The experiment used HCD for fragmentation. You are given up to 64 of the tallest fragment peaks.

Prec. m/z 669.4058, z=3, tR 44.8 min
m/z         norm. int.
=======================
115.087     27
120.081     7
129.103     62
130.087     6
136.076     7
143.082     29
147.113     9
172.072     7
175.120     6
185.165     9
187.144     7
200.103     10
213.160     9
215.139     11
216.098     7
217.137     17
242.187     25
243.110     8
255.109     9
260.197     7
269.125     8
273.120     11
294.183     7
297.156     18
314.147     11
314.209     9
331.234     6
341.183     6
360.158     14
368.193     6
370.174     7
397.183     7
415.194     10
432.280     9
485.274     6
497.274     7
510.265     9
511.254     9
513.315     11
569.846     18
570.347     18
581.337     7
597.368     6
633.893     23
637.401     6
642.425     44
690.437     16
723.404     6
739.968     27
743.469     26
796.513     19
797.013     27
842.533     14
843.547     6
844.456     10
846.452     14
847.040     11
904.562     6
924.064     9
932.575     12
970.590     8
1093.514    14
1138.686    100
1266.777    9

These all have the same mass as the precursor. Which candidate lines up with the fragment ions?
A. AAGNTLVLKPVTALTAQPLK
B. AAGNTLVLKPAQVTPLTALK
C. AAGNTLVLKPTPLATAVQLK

B, which is AAGNTLVLKPAQVTPLTALK. b and y ions with a match: 15 for A, 21 for B and 16 for C.

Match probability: 0.99
Peak identities:
a(2): 115.087
y(1)-H2O: 129.103
y(1)-NH3: 130.087
b(2): 143.082
y(1): 147.113
GN internal: 172.072
LV-CO internal: 185.165
TL-CO internal: 187.144
b(3): 200.103
LV internal: 213.160
TL internal: 215.139
NT internal: 216.098
y(2)-H2O: 242.187
AGN internal: 243.110
GNT-H2O internal: 255.109
y(2): 260.197
GNT internal: 273.120
PAQ internal: 297.156
b(4): 314.147
y(3)-NH3: 314.209
y(3): 331.234
b(5)-H2O: 397.183
b(5): 415.194
y(4): 432.280
PAQVT internal: 497.274
b(6)-H2O: 510.265
b(6)-NH3: 511.254
y(11)^2+: 569.846
y(11)^2+ M+1: 570.347
y(12)^2+: 633.893
y(6): 642.425
y(13)^2+: 690.437
b(8)-NH3: 723.404
y(14)^2+: 739.968
y(7): 743.469
y(15)^2+: 796.513
y(15)^2+ M+1: 797.013
y(8): 842.533
y(16)^2+: 847.040
y(18)-NH3^2+: 924.064
y(18)^2+: 932.575
y(9): 970.590
y(11): 1138.686
y(12): 1266.777